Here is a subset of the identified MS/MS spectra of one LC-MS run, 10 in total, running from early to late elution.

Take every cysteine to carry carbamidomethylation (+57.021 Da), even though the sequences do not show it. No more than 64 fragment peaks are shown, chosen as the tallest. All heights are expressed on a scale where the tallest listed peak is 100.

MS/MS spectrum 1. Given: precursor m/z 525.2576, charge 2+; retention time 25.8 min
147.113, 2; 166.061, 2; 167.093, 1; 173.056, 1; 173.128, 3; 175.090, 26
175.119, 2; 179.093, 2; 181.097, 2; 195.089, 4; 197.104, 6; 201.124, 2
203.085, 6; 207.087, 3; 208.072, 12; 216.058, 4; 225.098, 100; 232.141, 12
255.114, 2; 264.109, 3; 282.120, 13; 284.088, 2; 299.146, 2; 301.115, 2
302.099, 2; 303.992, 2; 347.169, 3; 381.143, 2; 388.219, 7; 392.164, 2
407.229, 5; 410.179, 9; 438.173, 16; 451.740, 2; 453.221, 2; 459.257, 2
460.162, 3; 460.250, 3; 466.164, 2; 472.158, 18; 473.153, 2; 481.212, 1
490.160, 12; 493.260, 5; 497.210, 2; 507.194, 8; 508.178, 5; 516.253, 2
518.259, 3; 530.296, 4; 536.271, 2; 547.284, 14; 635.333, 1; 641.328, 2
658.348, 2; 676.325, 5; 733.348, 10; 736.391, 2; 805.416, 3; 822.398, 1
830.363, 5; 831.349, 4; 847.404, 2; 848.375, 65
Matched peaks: 147.113 [y1], 388.219 [y4], 459.257 [y5], 530.296 [y6], 658.348 [y7], 805.416 [y8], 451.740 [y9++], 392.164 [b3], 641.328 [y7-NH3], 181.097 [b2-CH4SO], 493.260 [prec-CH4SO++], 516.253 [prec-H2O++]
Candidates, best first:
1. M[Oxidation]PFQAAPGSK	fairly confident
Backbone bonds with an ion: 7 of 9; Organism: Bos taurus; Residues the ladder does not order: P7-S9

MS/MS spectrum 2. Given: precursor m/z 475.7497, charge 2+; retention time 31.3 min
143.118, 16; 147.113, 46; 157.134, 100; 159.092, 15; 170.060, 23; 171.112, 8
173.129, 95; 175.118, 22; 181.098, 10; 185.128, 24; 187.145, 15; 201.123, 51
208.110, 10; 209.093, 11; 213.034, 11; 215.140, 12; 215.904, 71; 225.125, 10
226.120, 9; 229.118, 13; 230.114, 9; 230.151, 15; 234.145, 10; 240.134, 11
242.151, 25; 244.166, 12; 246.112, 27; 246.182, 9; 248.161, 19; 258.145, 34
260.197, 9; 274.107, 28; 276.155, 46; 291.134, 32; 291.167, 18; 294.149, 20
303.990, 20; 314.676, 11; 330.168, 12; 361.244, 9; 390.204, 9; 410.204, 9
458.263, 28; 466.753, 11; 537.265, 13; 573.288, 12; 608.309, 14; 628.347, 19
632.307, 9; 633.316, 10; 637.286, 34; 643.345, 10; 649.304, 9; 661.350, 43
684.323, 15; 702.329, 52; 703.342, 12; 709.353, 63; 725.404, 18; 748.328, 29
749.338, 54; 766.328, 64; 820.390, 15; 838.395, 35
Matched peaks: 147.113 [y1], 276.155 [y2], 390.204 [y3], 537.265 [y4], 608.309 [y5], 709.353 [y6], 242.151 [b2], 258.145 [y2-H2O], 820.390 [y7-NH3], 410.204 [y7-H2O++], 225.125 [b2-NH3], 466.753 [prec-H2O++]
Candidates, best first:
1. LQTAFNEK	confident
Backbone bonds with an ion: 6 of 7; Organism: Bos taurus; Residues the ladder does not order: L1-Q2

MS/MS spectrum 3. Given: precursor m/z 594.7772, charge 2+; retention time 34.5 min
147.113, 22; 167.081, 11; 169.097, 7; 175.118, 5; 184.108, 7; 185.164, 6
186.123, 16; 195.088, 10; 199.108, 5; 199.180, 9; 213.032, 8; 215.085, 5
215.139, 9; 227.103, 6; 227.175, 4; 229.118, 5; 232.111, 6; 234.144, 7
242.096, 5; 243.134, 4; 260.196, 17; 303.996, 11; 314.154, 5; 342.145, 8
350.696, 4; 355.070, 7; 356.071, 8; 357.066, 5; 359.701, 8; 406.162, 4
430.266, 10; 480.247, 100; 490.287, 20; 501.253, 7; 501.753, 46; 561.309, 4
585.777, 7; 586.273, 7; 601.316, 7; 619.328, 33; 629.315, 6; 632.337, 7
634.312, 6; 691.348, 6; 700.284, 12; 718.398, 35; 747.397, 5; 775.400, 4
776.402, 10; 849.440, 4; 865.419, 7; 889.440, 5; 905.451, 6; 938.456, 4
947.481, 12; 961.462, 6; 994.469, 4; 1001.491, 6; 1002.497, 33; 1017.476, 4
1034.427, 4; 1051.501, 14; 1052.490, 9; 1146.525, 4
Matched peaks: 147.113 [y1], 234.144 [y2], 865.419 [y7], 994.469 [y8], 1051.501 [y9], 195.088 [b2], 585.777 [prec-H2O++], 586.273 [prec-NH3++]
Candidates, best first:
1. HGELWCATSK	fairly confident
Backbone bonds with an ion: 5 of 9; Organism: Bos taurus; Residues the ladder does not order: L4-T8
Probable co-eluting peptide: GKPEDVMPSVK, charge 2, m/z 593.81; its peaks: 186.123 [b2], 430.266 [y4], 561.309 [y5], 775.400 [y7], 1001.491 [y9]

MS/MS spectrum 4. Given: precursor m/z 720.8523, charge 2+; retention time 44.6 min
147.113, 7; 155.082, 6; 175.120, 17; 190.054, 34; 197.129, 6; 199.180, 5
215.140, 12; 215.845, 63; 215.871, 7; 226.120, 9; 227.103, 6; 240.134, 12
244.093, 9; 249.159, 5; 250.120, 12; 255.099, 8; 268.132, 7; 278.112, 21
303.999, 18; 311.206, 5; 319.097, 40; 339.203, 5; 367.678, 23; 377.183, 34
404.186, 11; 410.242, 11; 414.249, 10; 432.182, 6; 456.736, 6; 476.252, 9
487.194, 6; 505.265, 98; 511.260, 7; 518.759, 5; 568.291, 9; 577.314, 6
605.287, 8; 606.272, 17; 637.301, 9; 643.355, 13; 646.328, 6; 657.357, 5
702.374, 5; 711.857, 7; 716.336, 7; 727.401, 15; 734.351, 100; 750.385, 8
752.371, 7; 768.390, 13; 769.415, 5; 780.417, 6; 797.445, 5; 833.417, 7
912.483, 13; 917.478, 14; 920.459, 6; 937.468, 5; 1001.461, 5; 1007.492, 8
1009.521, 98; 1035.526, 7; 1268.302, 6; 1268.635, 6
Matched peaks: 175.120 [y1], 414.249 [y4], 577.314 [y5], 912.483 [y8], 456.736 [y8++], 1009.521 [y9], 505.265 [y9++], 190.054 [b1], 319.097 [b2], 432.182 [b3], 255.099 [b2-CH4SO], 404.186 [a3], 711.857 [prec-H2O++], 240.134 [internal-PAA]
Candidates, best first:
1. [Acetyl]-M[Oxidation]EIPPTHYPAAR	confident
Backbone bonds with an ion: 7 of 11; Organism: Bos taurus; Residues the ladder does not order: P5-H7, P9-A11

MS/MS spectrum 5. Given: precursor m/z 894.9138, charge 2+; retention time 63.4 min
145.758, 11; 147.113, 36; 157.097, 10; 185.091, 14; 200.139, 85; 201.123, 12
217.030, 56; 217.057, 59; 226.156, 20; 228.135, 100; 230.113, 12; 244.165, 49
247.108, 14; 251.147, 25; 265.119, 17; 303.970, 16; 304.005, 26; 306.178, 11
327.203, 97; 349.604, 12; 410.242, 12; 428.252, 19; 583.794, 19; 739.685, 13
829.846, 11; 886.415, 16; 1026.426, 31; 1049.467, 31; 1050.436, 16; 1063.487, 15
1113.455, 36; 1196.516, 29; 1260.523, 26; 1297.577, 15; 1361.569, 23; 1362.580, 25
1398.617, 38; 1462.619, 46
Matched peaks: 147.113 [y1], 1026.426 [y8], 1113.455 [y9], 1260.523 [y10], 1361.569 [y11], 1462.619 [y12], 228.135 [b2], 327.203 [b3], 428.252 [b4], 1297.577 [y11-CH4SO], 1398.617 [y12-CH4SO], 410.242 [b4-H2O], 200.139 [a2], 201.123 [internal-VT], 1362.580 [y11 13C]
Candidates, best first:
1. NLVTTFSNM[Oxidation]DDM[Oxidation]LQK	confident
Backbone bonds with an ion: 7 of 14; Organism: Bos taurus; Residues the ladder does not order: N1-L2, N8-Q14

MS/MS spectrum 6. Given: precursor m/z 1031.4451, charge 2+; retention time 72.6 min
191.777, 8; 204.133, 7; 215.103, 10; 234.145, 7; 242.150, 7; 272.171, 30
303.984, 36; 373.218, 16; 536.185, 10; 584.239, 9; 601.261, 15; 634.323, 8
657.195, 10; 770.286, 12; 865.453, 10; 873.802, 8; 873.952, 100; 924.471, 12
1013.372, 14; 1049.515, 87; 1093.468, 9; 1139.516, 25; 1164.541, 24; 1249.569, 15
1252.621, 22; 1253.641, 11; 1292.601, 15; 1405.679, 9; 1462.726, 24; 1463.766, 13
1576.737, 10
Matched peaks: 272.171 [y2], 373.218 [y3], 634.323 [y5], 1049.515 [y9], 1164.541 [y10], 1292.601 [y11], 1405.679 [y12], 657.195 [b5], 770.286 [b6], 1013.372 [b8], 536.185 [internal-DCM[Oxidation]L]
Candidates, best first:
1. AYDCM[Oxidation]LQDPGNFNFTPR	fairly confident
Backbone bonds with an ion: 7 of 16; Organism: Bos taurus; Residues the ladder does not order: A1-M5, P9-F12, N13-F14, P16-R17

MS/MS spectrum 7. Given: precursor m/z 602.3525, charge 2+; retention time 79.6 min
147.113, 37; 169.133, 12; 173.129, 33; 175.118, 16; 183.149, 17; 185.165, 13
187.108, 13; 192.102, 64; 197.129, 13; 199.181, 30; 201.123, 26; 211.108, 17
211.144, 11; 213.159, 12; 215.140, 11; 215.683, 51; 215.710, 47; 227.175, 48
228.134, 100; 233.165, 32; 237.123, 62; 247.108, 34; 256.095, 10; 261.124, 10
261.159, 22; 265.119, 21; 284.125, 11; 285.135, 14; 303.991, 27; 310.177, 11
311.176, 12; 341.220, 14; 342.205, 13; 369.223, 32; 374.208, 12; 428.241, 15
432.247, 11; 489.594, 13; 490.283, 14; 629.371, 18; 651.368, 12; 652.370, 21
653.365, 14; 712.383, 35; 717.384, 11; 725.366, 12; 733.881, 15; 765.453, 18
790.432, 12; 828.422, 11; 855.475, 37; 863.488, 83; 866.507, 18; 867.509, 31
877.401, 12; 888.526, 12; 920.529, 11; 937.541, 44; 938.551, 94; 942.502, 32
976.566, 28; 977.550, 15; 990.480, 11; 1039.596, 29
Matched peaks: 147.113 [y1], 490.283 [y4], 863.488 [y7], 432.247 [y7++], 976.566 [y8], 228.134 [b2], 341.220 [b3], 211.108 [b2-NH3], 374.208 [internal-IPY], 717.384 [internal-PYLITE]
Candidates, best first:
1. VQIPYLITEK	fairly confident
Backbone bonds with an ion: 4 of 9; Organism: Bos taurus; Residues the ladder does not order: V1-Q2, P4-L6, I7-E9

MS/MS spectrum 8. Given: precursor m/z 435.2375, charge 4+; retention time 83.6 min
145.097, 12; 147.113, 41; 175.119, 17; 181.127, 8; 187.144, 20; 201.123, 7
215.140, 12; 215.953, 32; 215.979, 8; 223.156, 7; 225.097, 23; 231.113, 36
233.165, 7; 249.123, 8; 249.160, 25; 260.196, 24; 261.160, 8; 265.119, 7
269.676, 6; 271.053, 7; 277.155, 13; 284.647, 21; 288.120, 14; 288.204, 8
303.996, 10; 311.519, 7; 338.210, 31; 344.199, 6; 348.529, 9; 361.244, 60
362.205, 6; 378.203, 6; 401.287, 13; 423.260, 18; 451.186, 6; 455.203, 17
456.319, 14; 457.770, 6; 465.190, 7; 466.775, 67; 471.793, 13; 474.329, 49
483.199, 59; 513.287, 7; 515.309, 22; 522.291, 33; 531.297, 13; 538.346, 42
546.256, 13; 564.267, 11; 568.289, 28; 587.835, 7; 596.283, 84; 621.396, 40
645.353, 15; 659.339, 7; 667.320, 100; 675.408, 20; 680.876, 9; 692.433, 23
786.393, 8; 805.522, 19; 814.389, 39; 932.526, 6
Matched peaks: 175.119 [y1], 288.204 [y2], 401.287 [y3], 538.346 [y4], 269.676 [y4++], 675.408 [y5], 338.210 [y5++], 423.260 [y7++], 466.775 [y8++], 311.519 [y8+++], 531.297 [y9++], 587.835 [y10++], 645.353 [y11++], 680.876 [y12++], 277.155 [b2], 378.203 [b3], 564.267 [b5], 261.160 [y4-NH3++], 457.770 [y8-H2O++], 522.291 [y9-H2O++], 546.256 [b5-H2O], 659.339 [b6-H2O], 249.160 [a2], 288.120 [internal-TAD], 451.186 [internal-YTAD]
Candidates, best first:
1. LYTADLESGLHHLLR	confident
Backbone bonds with an ion: 12 of 14; Organism: Bos taurus; Residues the ladder does not order: L1-Y2, G9-L10
Probable co-eluting peptide: EFSHIAFLTIK, charge 3, m/z 435.91; its peaks: 147.113 [y1], 260.196 [y2], 361.244 [y3], 474.329 [y4], 621.396 [y5], 692.433 [y6], 805.522 [y7]

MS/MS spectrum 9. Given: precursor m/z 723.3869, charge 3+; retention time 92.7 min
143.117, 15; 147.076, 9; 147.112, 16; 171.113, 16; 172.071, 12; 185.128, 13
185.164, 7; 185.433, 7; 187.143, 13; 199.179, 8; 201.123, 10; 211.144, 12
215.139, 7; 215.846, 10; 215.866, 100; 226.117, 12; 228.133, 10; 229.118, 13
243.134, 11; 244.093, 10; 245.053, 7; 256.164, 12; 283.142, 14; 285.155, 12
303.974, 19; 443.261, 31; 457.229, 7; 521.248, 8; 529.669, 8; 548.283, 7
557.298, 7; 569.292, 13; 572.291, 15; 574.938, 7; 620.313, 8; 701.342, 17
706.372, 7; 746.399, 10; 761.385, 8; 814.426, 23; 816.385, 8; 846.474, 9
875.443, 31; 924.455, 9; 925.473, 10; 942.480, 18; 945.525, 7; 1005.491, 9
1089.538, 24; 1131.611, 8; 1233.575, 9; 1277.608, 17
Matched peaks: 147.112 [y1], 443.261 [y4], 701.342 [y6], 814.426 [y7], 942.480 [y8], 185.128 [b2], 256.164 [b3], 201.123 [y2-NH3]
Candidates, best first:
1. LAAVLESVDQSLQLEEPQAK	fairly confident
Backbone bonds with an ion: 7 of 19; Organism: Bos taurus; Residues the ladder does not order: L1-A2, V4-L12, P17-A19
Probable co-eluting peptide: VAGMDVELTVEER, charge 2, m/z 724.36; its peaks: 171.113 [b2], 228.133 [b3], 746.399 [y6], 875.443 [y7], 1089.538 [y9]

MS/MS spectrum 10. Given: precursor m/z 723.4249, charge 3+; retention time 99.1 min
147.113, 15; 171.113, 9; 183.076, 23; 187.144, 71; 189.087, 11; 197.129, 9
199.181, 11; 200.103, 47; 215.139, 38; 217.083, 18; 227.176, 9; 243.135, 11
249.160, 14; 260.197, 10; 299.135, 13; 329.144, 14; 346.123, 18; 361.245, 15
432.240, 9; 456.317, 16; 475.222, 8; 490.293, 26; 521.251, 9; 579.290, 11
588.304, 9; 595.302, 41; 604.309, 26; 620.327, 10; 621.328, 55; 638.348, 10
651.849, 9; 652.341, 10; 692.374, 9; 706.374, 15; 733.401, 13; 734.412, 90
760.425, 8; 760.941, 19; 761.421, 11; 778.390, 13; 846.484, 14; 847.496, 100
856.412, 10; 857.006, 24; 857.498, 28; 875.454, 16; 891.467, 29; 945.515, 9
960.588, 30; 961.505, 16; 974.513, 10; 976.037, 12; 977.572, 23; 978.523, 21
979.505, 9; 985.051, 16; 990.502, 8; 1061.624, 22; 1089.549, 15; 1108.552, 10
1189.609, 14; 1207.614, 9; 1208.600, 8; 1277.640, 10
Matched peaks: 147.113 [y1], 260.197 [y2], 456.317 [y4], 857.006 [y15++], 977.572 [y18++], 215.139 [b2], 197.129 [b2-H2O], 734.412 [b14-NH3++], 187.144 [a2]
Candidates, best first:
1. TLAGLPLLVAYKEDEVPVLK	fairly confident
Backbone bonds with an ion: 5 of 19; Organism: Bos taurus; Residues the ladder does not order: T1-L2, A3-L5, P6-V16, P17-V18

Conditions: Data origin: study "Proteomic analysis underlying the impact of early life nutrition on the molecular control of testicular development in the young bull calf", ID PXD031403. Species: Bos taurus. The sample: material: testes parenchyma. Digestion of the proteins employed trypsin. Acquisition details: instrument Q Exactive, fragmentation HCD.